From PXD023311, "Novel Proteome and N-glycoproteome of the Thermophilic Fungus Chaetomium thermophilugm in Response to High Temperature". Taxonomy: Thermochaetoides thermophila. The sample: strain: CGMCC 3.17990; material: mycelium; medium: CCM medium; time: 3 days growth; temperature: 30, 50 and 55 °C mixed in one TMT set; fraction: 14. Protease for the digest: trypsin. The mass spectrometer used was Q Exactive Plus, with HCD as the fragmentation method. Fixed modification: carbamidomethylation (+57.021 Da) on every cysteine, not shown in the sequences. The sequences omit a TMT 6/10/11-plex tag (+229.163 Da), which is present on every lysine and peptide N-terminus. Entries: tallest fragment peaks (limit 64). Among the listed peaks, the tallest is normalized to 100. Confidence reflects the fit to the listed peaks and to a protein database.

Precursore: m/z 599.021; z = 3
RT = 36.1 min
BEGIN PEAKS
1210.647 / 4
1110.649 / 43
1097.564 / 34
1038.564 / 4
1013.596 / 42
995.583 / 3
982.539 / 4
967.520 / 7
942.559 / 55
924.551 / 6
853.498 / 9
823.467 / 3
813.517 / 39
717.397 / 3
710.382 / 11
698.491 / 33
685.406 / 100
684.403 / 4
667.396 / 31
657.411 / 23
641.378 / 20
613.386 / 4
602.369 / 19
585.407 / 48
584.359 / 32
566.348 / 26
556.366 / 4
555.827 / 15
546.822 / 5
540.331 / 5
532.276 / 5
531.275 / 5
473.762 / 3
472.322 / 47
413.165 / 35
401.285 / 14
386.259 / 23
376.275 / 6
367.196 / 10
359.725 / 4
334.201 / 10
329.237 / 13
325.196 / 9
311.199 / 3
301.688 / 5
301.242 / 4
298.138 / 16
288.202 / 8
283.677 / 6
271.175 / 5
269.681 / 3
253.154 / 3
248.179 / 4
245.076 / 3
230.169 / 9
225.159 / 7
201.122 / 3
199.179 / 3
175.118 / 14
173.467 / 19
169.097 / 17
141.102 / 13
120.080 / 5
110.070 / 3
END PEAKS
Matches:
1) VGPTTPAEDLLALLR - 99%
Mods: only the fixed ones; Elemental formula: C78[13C]4H140N19[15N]O24; Share of listed intensity explained: 80%; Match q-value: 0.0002; Protein: Phospho-2-dehydro-3-deoxyheptonate aldolase (CTHT_0058840, G0SCY7); Position in protein: 307-321; Protein's organism: Chaetomium thermophilum; Neutral mass: 1794.041 Da; Order not fixed by the main ion series: P3-T4
Peak annotations:
y1	175.118
y2	288.202
y3	401.285
y4	472.322
y5	585.407
y6	698.491
y7	813.517
y8	942.559
y9	1013.596
y10	1110.649
y10++	555.827
b1	329.237
b2	386.259
b4	584.359
b5	685.406
b7	853.498
b8	982.539
b9	1097.564
b10	1210.647
y2-NH3	271.175
y8-H2O	924.551
y9-H2O	995.583
y10-H2O++	546.822
b4-H2O	566.348
b5-H2O	667.396
a1	301.242
a4	556.366
a5	657.411
internal PA-CO	141.102
internal PA	169.097
internal ED	245.076
internal PAE	298.138
internal PAED	413.165
whole tag	230.169
Probably mixed in: WFFISGAAA/2 at m/z 599.83, with b3 710.382, b4 823.467, b6 967.520, b7 1038.564